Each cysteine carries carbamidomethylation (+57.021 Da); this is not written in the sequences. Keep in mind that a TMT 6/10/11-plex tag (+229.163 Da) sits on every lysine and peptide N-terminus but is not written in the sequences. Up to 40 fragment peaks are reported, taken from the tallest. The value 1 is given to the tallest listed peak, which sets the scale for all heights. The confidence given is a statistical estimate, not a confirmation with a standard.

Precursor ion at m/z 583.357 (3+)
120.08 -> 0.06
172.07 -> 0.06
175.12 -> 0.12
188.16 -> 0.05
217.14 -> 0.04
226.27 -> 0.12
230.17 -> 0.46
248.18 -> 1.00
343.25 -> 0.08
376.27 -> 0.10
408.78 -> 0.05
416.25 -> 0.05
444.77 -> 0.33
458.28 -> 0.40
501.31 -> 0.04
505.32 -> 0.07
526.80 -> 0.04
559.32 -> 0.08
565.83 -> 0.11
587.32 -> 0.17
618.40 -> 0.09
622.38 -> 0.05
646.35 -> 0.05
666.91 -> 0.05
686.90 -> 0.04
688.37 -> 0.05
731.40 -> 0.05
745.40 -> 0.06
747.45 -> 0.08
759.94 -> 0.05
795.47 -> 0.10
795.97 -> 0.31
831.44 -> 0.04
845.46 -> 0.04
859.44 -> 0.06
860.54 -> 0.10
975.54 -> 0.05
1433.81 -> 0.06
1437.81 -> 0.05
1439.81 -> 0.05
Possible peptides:
1. WKDIELEK 99%
PTMs: only the fixed ones
Chemical formula: C73[13C]12H137N14[15N]3O21
Theoretical neutral mass: 1747.0489 Da
Matched intensity: 33%
Backbone bonds with an ion: 7 of 7
Protein match: ADP-ribosylation factor GTPase-activating protein 1 (ARFGAP1, Q8N6T3)
Protein positions: 67-74
Peaks accounted for: 230.17 (whole tag) | 376.27 (y1) | 416.25 (b1) | 444.77 (b3++) | 501.31 (b4++) | 505.32 (y2) | 565.83 (b5++) | 618.40 (y3) | 622.38 (b6++) | 666.91 (y7++) | 686.90 (b7++) | 747.45 (y4) | 860.54 (y5) | 975.54 (y6)

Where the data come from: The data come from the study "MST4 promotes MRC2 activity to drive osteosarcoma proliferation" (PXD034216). In terms of species, the sample is from Homo sapiens. Sample details: strain: SaOS-2; material: osteosarcoma cells; tmt mix: MST4 overexpression and empty vector control, three replicates each. The protease used was trypsin. Tandem mass spectra were obtained on Orbitrap Fusion by means of HCD fragmentation.